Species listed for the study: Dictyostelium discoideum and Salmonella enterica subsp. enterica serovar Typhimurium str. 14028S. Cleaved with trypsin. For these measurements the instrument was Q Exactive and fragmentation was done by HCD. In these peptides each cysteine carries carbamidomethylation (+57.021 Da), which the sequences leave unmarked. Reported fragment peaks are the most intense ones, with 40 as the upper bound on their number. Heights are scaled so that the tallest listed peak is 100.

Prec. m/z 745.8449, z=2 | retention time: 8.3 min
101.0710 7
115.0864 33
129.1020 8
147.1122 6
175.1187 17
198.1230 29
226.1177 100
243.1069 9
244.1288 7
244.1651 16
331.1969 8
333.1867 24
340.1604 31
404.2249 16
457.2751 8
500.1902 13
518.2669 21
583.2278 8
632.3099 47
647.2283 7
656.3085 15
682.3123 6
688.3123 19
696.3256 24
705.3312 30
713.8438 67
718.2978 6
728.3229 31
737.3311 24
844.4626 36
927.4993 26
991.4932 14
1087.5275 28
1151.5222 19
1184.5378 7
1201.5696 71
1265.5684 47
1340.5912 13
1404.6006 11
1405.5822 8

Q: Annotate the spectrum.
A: [(175.1187, "y1 +R"), (333.1867, "y3 +GT"), (404.2249, "y4 +A"), (518.2669, "y5 +N"), (632.3099, "y6 +N"), (844.4626, "y8 +VL"), (991.4932, "y9 +M[Oxidation]"), (1151.5222, "y10 +C"), (1265.5684, "y11 +N"), (226.1177, "b2 +PQ"), (340.1604, "b3 +N"), (500.1902, "b4 +C"), (647.2283, "b5 +M[Oxidation]"), (927.4993, "y9-CH4SO"), (1087.5275, "y10-CH4SO"), (1201.5696, "y11-CH4SO"), (688.3123, "y12-H2O 2+"), (583.2278, "b5-CH4SO"), (198.1230, "a2"), (713.8438, "parent-CH4SO 2+"), (737.3311, "parent-NH3 2+"), (243.1069, "int. QN"), (101.0710, "immonium Q")]

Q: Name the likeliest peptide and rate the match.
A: {"PQNCM[Oxidation]VLNNAGTR": 0.99}

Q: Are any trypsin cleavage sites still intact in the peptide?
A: There are none.

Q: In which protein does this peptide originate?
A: Protein DD3-3 (DD3-3, Q58A42, Dictyostelium discoideum), residues 515 to 527.